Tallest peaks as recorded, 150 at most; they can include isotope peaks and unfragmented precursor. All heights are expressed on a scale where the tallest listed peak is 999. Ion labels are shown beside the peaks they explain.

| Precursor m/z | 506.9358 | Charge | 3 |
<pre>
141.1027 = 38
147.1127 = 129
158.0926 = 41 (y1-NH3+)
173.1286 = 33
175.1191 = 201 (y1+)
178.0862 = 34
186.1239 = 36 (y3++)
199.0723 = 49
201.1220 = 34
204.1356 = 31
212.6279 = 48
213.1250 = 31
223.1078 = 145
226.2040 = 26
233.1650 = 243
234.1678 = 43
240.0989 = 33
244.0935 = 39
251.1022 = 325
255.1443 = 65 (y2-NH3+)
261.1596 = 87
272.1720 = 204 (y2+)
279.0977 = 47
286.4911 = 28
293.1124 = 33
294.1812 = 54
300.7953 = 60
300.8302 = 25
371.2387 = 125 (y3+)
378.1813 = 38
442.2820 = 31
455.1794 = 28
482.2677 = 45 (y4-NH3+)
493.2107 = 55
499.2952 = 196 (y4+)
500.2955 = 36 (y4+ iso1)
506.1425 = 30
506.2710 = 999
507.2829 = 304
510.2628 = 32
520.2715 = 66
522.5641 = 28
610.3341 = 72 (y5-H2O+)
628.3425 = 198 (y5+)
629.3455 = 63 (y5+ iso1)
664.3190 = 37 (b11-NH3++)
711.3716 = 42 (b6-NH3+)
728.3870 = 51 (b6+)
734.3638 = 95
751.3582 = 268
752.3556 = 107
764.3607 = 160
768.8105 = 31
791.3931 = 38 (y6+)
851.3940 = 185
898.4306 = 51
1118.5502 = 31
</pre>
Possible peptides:
1) KKVEQDYEQVPR (almost certain, 99%)
PTMs: none
Error: +1.2 ppm
Explained intensity: 26%
Bonds covered: 6 of 11
From protein: RCG28487 (Gbp7, A6HW64)
Residues whose order the peaks leave open: K1-D6
Probable second peptide in the scan: YSGTLDC[Carbamidomethyl]AK, charge 2, m/z 507.73; its peaks: y1+ 147.1127, b2+ 251.1022, y3+ 378.1813, y4+ 493.2107, y7+ 764.3607, y8+ 851.3940

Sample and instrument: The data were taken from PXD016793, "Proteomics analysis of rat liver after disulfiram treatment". The sample originates from Rattus norvegicus. Experimental condition: strain: Sprague-Dawley; material: liver; treatment: disulfiram; dose: 100 mg/kg body weight; medium: standard diet; time: 12 weeks. Protease: trypsin. Spectra were recorded on Q Exactive using HCD fragmentation.